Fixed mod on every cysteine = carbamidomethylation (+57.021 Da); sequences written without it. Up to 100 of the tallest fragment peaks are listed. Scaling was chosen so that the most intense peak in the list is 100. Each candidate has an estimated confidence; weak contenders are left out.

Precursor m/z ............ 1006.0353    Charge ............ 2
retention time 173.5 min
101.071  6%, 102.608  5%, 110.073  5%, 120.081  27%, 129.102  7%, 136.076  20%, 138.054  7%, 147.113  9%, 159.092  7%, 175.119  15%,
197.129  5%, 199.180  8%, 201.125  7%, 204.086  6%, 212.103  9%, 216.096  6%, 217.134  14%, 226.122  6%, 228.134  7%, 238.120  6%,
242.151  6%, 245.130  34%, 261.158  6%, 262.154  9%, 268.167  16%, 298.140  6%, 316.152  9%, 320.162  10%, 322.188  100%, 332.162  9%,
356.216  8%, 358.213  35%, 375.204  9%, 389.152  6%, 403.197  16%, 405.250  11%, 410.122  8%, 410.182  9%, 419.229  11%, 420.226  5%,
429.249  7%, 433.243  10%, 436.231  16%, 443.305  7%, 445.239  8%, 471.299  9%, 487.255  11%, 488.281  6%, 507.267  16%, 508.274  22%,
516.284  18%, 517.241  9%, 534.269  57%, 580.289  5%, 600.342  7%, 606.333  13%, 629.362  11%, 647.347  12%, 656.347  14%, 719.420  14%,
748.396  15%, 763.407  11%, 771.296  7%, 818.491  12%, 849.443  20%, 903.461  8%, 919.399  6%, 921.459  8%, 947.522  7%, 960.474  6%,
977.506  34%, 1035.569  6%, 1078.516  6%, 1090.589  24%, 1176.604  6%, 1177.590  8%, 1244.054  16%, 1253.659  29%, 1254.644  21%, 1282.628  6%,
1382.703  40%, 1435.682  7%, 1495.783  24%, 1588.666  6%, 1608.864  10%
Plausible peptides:
- ASPFLIEYIQTTIPDFR: 99%
Mods: none | Formula: C95H143N21O27 | Theoretical neutral mass: 2010.0462 Da | Share of listed intensity explained: 60% | Backbone bonds with an ion: 12 of 16 | Protein: Ribose-phosphate pyrophosphokinase N-terminal domain-containing protein (DPMN_034275, A0A9D4RJL4) | Location: 152-168 | Residues the ladder does not order: A1-F4, P14-D15
Labelled peaks: 322.188 y2; 534.269 y4; 1382.703 y11; 358.213 int(PFL); 245.130 int(PF); 977.506 y8; 1253.659 y10; 120.081 imm(F); 1090.589 y9; 1495.783 y12; 849.443 y7; 136.076 imm(Y); 516.284 b5; 403.197 b4; 175.119 y1; 748.396 y6; 217.134 int(PF-CO); 647.347 y5; 763.407 int(PFLIEY); 629.362 b6; 1608.864 y13; 332.162 int(SPF); 517.241 y4-NH3; 471.299 int(PFLI); 375.204 a4; 921.459 b8; 903.461 b8-H2O; 356.216 int(LIE); 600.342 int(PFLIE); 228.134 a3; 261.158 int(FL); 101.071 imm(Q); 242.151 int(IQ); 960.474 y8-NH3; 238.120 b3-H2O

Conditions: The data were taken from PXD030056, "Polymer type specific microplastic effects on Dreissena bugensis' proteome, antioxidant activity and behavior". Sample origin: Dreissena rostriformis bugensis. Sample details: material: digestive gland. Proteins were digested with trypsin. MS instrument: Q Exactive HF-X.